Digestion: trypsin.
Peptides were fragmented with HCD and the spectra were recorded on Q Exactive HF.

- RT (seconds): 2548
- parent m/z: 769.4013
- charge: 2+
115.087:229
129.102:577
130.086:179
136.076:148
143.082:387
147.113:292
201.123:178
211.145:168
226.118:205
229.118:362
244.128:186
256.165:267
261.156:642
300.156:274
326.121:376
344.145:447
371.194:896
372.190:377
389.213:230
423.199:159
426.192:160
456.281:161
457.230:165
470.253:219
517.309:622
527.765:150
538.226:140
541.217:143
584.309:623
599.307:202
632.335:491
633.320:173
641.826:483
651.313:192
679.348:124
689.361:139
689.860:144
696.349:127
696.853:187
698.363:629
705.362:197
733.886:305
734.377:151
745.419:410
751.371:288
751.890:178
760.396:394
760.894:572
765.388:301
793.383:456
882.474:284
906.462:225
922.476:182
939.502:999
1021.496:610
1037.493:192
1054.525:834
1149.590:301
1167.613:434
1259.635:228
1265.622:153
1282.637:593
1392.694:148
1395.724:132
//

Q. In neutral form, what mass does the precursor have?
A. The value is 1536.788 Da, the product of (m/z − 1.00728) and 2.

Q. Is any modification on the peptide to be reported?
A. None to report.

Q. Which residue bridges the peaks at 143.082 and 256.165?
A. The gap is 113.083, which matches leucine or isoleucine (L/I), residue mass 113.084.

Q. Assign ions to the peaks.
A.
147.113  y1
261.156  y2
389.213  y3
517.309  y4
632.335  y5
745.419  y6
882.474  y7
939.502  y8
470.253  y8^2
1054.525  y9
527.765  y9^2
1167.613  y10
584.309  y10^2
1282.637  y11
641.826  y11^2
1395.724  y12
698.363  y12^2
733.886  y13^2
143.082  b2
256.165  b3
371.194  b4
599.307  b6
793.383  b8
906.462  b9
1021.496  b10
1149.590  b11
696.349  b13^2
129.102  y1-18
130.086  y1-17
244.128  y2-17
372.190  y3-17
922.476  y8-17
1037.493  y9-17
1265.622  y11-17
689.361  y12-18^2
1259.635  b12-18
115.087  a2
765.388  a8
760.396  precursor-18^2
760.894  precursor-17^2
201.123  internal-LD-28
229.118  internal-LD
300.156  internal-ALD
344.145  internal-DLD
423.199  internal-LDGH
457.230  internal-LDLD
689.860  y12-18^2 M+1
696.853  b13^2 M+1

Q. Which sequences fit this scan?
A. {"AALDLDGHLDKQNK": "very strong"}